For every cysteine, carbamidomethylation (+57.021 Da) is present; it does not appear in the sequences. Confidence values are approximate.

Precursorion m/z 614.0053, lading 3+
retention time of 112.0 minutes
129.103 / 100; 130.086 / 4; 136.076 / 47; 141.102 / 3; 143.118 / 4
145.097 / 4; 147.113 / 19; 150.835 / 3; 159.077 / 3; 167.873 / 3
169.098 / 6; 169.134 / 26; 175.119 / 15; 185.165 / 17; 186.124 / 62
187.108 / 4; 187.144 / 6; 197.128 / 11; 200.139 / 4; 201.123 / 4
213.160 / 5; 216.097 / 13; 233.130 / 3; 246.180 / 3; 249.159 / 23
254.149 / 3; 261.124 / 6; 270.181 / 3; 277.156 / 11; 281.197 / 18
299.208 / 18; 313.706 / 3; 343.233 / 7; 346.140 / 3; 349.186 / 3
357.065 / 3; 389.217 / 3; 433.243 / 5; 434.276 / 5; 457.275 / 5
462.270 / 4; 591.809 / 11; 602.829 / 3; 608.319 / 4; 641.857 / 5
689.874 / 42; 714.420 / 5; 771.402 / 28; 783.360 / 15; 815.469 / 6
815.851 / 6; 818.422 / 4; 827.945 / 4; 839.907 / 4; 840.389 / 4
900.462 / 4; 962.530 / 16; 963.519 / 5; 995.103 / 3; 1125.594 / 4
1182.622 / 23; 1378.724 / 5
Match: GKIYPVGYFTKENPVK, firm, 99%
Monoisotopic mass: 1838.9931 Da
Matched intensity: 76%
Cleavages seen: 12 of 15
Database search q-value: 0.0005
Labelled peaks: {"129.103": "y1-H2O", "130.086": "y1-NH3", "136.076": "immonium Y", "141.102": "b3-H2O 2+", "147.113": "y1", "169.098": "b2-NH3", "169.134": "int. PV-CO", "186.124": "b2", "197.128": "int. PV", "233.130": "int. YP-CO", "246.180": "y2", "249.159": "int. IY-CO", "254.149": "int. PVG", "261.124": "int. YP", "277.156": "int. IY", "281.197": "b3-H2O", "299.208": "b3", "343.233": "y3", "434.276": "a4", "457.275": "y4", "462.270": "b4", "591.809": "y10 2+", "689.874": "y12 2+", "714.420": "y6", "771.402": "y13 2+", "815.469": "y7", "827.945": "y14 2+", "962.530": "y8", "1125.594": "y9", "1182.622": "y10", "1378.724": "y12"}

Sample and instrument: Enzyme: trypsin. Measurements were performed with Q Exactive as the instrument.